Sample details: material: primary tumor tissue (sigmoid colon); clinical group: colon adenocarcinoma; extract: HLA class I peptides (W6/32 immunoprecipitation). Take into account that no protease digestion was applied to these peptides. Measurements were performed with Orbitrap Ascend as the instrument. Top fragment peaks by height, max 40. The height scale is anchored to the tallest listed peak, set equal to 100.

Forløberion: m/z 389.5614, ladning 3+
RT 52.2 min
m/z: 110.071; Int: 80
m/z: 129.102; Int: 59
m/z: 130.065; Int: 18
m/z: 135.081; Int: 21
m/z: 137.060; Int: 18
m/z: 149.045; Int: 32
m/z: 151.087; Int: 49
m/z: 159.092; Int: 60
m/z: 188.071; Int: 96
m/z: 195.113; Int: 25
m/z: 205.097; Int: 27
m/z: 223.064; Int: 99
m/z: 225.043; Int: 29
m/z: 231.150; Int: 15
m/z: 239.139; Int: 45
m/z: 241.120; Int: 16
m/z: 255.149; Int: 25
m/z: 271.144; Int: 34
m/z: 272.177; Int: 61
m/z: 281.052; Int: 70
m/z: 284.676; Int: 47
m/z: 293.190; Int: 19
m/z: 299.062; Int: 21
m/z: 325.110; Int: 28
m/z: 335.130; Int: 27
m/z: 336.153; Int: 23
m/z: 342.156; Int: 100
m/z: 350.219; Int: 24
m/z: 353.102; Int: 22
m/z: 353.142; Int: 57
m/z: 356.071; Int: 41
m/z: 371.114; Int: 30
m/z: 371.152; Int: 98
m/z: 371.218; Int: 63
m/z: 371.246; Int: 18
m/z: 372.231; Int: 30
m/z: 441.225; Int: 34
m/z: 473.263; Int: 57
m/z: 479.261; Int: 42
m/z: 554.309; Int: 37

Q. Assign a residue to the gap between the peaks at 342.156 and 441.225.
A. The gap equals 99.069 and corresponds to valine (V), which has a residue mass of 99.068.

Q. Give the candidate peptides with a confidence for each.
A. KEKQVLVHW
Probability: 99%
Not ruled out: none in contention

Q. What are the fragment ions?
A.
  110.07 imm H
  159.09 imm W
  205.10 y1
  241.12 b2-NH3
  342.16 y2
  350.22 int. LVH
  441.23 y3
  554.31 y4

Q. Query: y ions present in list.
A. y1, y2, y3 and y4.

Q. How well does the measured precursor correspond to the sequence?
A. The theoretical value, m/z 389.5609, yields a relative error of +1.4 ppm.

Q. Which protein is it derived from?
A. SWI/SNF complex subunit SMARCC1 (SMARCC1, Q92922), residues 225 to 233.

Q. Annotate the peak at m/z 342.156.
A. m/z 342.156 is y2: the last 2 residues (HW), charge 1+.